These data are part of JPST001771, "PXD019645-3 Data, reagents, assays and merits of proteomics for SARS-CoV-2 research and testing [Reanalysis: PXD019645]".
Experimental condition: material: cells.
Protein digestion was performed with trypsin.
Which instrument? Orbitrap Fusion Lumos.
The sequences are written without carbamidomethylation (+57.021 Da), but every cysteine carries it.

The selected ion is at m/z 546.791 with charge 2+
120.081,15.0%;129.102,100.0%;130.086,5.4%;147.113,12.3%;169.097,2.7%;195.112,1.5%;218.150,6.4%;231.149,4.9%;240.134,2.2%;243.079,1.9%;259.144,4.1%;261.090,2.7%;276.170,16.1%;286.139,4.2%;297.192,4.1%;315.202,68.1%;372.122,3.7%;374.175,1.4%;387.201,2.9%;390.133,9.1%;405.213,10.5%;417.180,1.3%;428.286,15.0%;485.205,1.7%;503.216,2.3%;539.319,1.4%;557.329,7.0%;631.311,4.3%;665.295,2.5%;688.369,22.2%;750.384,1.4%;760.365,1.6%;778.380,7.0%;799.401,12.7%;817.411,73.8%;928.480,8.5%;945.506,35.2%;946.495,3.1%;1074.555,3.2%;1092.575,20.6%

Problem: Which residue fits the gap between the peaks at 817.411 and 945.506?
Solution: A gap of 128.095 fits lysine (K), residue mass 128.095.

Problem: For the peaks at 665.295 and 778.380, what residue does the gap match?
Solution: The difference is 113.085, which corresponds to leucine or isoleucine (L/I), residue mass 113.084.

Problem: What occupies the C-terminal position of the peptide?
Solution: That is lysine (K).

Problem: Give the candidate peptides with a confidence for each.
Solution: FKEMELPAK, very high, 99%

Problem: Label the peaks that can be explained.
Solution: {"147.113": "y1", "218.150": "y2", "315.202": "y3", "428.286": "y4", "557.329": "y5", "688.369": "y6", "817.411": "y7", "945.506": "y8", "276.170": "b2", "405.213": "b3", "665.295": "b5", "778.380": "b6", "129.102": "y1-H2O", "130.086": "y1-NH3", "297.192": "y3-H2O", "539.319": "y5-H2O", "799.401": "y7-H2O", "928.480": "y8-NH3", "259.144": "b2-NH3", "387.201": "b3-H2O", "760.365": "b6-H2O", "750.384": "a6", "1092.575": "prec", "169.097": "internal-PA", "243.079": "internal-EM-H2O", "261.090": "internal-EM", "372.122": "internal-EME-H2O", "374.175": "internal-MEL", "390.133": "internal-EME", "503.216": "internal-EMEL", "120.081": "F immonium"}

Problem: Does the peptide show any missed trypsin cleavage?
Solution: Yes, 1; the enzyme did not cut after K2.

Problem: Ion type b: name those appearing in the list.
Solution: b2, b3, b5 and b6.